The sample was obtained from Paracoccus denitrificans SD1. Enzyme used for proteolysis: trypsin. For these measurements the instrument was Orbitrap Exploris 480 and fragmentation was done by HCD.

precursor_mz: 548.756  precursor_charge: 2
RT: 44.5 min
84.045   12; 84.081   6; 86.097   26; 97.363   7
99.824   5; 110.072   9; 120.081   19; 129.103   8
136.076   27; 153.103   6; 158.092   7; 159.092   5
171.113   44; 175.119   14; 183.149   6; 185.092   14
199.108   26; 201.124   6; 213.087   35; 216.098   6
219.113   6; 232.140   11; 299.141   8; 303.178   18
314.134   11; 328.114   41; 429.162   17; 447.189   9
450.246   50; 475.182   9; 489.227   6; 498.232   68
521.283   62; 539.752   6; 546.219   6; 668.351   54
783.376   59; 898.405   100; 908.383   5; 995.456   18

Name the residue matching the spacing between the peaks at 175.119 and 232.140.
Taking the difference yields 57.021, in agreement with glycine (G), residue mass 57.021.

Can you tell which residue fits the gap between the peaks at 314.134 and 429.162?
Peak-to-peak difference 115.028; matches aspartate (D), residue mass 115.027.

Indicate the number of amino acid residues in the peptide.
10 residues long.

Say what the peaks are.
F immonium 120.081 | y1-NH3 158.092 | a2 171.113 | y1 175.119 | PD-CO internal 185.092 | b2 199.108 | PD internal 213.087 | FA internal 219.113 | y2 232.140 | y3 303.178 | b3 314.134 | PDD internal 328.114 | b4 429.162 | y4 450.246 | PDDF internal 475.182 | y9-H2O²⁺ 489.227 | y9²⁺ 498.232 | y5 521.283 | p-H2O²⁺ 539.752 | PDDFA internal 546.219 | y6 668.351 | y7 783.376 | y8 898.405 | y9 995.456

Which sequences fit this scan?
TPDDFAFAGR, 0.99

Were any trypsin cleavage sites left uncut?
None present.

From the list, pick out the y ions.
y1, y2, y3, y4, y5, y6, y7, y8 and y9.